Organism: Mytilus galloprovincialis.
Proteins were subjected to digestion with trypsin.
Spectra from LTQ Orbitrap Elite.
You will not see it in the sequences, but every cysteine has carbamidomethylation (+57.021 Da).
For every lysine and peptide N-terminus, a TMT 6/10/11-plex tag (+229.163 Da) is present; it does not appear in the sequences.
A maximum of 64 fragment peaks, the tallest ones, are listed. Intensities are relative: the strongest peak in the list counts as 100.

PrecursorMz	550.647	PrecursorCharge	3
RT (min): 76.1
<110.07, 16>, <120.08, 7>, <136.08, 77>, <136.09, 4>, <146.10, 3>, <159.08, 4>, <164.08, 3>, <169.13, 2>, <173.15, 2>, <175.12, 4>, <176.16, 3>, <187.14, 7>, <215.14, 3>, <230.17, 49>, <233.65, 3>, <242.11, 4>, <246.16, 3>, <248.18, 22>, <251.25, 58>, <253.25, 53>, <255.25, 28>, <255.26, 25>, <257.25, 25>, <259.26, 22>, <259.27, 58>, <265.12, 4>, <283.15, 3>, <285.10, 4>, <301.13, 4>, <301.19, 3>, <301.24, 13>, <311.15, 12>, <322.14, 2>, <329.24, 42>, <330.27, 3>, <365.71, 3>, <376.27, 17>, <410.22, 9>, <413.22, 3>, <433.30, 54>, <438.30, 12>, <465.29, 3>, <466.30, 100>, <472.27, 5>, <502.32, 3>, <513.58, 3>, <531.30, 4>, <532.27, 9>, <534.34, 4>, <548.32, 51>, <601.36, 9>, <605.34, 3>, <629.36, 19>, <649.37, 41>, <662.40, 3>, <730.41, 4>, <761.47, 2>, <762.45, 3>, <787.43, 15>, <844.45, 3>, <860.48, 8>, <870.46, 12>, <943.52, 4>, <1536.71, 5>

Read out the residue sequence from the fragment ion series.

Since the precursor at m/z 550.647 has charge 3+, its neutral mass is 1648.919 Da.

Take water plus a proton (19.018) as the start and read the y series from the C-terminus:
y1 376.27: +357.25 = K(+229.16)
y2 433.30: +57.03 = G
y3 548.32: +115.02 = a gap consistent with D
y4 649.37: +101.05 = T
y5 762.45: +113.08 = L/I
Mass difference, last y ion to MH+: 887.48 = a gap (residues unknown)

b-ion series, N-terminus onward, starting at 1.007 (a proton):
b1 329.24: +328.23 = V with the terminal +229.16
b2 466.30: +137.06 = H
b3 629.36: +163.06 = Y
b4 730.41: +101.05 = T
b5 787.43: +57.02 = G

From b 787.43, y 762.45 and the neutral mass: 101.05 = T

Combined: VHYTGTLT<115.02>GK. These steps give only the mass of each gap. I and L are not distinguished.

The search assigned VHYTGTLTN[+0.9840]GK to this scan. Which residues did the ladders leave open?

- N[+0.9840]: calculated 115.027, observed 115.02
The peptide's calculated mass is 1648.919 Da.

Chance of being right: 0.99
Peak annotations:
mz,ion
110.07,H immonium
136.08,Y immonium
159.08,internal TG
187.14,internal TL-CO
215.14,internal TL
230.17,cleaved tag
233.65,b2^2
265.12,internal YT
301.13,internal HY
301.24,a1
322.14,internal YTG
329.24,b1
365.71,b4^2
376.27,y1
433.30,y2
438.30,a2
466.30,b2
531.30,y3-NH3
548.32,y3
601.36,a3
629.36,b3
649.37,y4
730.41,b4
762.45,y5
787.43,b5
870.46,b6-H2O